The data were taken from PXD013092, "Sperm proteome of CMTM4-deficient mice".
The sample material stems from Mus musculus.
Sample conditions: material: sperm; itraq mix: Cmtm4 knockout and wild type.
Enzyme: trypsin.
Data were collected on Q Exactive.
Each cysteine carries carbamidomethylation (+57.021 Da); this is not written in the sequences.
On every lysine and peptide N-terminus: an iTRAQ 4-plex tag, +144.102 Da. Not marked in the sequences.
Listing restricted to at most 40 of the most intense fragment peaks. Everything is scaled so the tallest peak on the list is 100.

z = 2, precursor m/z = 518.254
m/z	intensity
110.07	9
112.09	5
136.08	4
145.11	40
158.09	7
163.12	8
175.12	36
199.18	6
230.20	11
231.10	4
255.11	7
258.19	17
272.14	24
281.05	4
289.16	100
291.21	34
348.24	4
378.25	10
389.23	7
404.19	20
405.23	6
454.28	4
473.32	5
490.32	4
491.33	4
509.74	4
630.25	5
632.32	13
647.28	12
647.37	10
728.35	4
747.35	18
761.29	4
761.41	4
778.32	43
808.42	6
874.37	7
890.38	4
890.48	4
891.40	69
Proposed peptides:
1) LMQDDNR (99%)
Mods: only the fixed ones
Calculated mass: 1034.4937 Da
Intensity explained: 63%
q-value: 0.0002
Order taken from the database: Q3-D4
Fragment matches: 112.09 (Imm-R-17), 145.11 (intact tag), 158.09 (y1-17), 175.12 (y1), 230.20 (a1), 258.19 (b1), 272.14 (y2-17), 289.16 (y2), 389.23 (b2), 404.19 (y3), 509.74 (prec-17^2), 630.25 (y5-17), 632.32 (b4), 647.28 (y5), 747.35 (b5), 761.29 (y6-17), 778.32 (y6)